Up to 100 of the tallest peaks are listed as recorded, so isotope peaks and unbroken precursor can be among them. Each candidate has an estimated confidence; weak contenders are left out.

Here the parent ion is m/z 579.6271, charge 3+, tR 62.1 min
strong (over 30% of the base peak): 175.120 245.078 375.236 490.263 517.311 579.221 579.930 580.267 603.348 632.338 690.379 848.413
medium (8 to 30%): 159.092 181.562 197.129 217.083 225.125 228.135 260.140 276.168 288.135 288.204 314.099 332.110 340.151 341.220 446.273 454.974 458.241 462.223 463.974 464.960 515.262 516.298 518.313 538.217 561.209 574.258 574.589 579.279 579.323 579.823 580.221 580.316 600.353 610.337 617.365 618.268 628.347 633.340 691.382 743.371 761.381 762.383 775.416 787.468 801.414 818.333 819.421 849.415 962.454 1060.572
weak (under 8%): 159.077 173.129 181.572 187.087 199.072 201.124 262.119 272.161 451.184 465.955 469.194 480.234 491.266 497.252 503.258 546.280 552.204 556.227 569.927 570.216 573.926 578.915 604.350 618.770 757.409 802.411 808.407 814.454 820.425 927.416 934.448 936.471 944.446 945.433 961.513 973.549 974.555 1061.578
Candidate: TWK(+42.01)GLFNSEDAK(+42.01)TR 90%
Modified residues: acetylation on K3 and acetylation on K12 | Formula: C77H117N21O25 | Error: +3.8 ppm | Backbone bonds with an ion: 12 of 13 | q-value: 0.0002 | Source protein: Midasin (MDN1, Q12019) | Protein positions: 3385-3398
Peak identities:
175.120  y1+
276.168  y2+
446.273  y3+
517.311  y4+
632.338  y5+
761.381  y6+
848.413  y7+
962.454  y8+
288.135  b2+
458.241  b3+
515.262  b4+
628.347  b5+
775.416  b6+
743.371  y6-H2O+
944.446  y8-H2O+
945.433  y8-NH3+
497.252  b4-H2O+
610.337  b5-H2O+
757.409  b6-H2O+
480.234  b8-NH3++
260.140  a2+
600.353  a5+
314.099  internal SED-H2O
332.110  internal SED
341.220  internal K(+42.01)GL
159.092  imm(W)
518.313  y4+ 13C
633.340  y5+ 13C
762.383  y6+ 13C
849.415  y7+ 13C

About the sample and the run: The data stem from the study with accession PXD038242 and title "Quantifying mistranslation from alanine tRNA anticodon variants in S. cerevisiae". This one is from Saccharomyces cerevisiae. Sample details: material: cells; medium: medium lacking leucine and uracil. The proteins were cleaved with trypsin. Precursors were fragmented using HCD; instrument: Orbitrap Eclipse.